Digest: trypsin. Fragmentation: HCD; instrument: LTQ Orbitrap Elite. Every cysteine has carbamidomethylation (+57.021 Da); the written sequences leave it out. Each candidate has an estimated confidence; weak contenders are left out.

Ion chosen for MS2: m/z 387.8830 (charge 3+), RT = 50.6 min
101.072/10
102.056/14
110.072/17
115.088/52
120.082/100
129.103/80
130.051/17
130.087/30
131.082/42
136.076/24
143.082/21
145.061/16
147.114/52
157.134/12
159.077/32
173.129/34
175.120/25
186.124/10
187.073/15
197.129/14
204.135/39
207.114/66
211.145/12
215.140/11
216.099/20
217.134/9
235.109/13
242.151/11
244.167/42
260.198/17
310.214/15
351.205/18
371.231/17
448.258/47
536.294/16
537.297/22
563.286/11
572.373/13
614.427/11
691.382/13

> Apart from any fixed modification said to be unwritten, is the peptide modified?
None.

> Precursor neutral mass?
With 1.00728 as the proton mass, (m/z − 1.00728) × 3 = 1160.627 Da.

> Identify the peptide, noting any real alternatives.
AASGAIKDPFGK - 0.99

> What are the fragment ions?
* 115.088 = a2+
* 120.082 = immonium F
* 129.103 = y1-H2O+
* 130.087 = y1-NH3+
* 143.082 = b2+
* 147.114 = y1+
* 186.124 = y2-H2O+
* 204.135 = y2+
* 216.099 = ASG internal
* 242.151 = GAI internal
* 351.205 = y3+
* 448.258 = y4+
* 563.286 = y5+
* 691.382 = y6+

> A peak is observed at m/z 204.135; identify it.
The ion observed at m/z 204.135 is y2+. It represents the last 2 residues (GK), charge 1+.

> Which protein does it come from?
Fumarate reductase (OSM2, Q5AKX2), residues 380 to 391.

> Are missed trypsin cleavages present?
Cleavage was missed after K7, for a total of 1.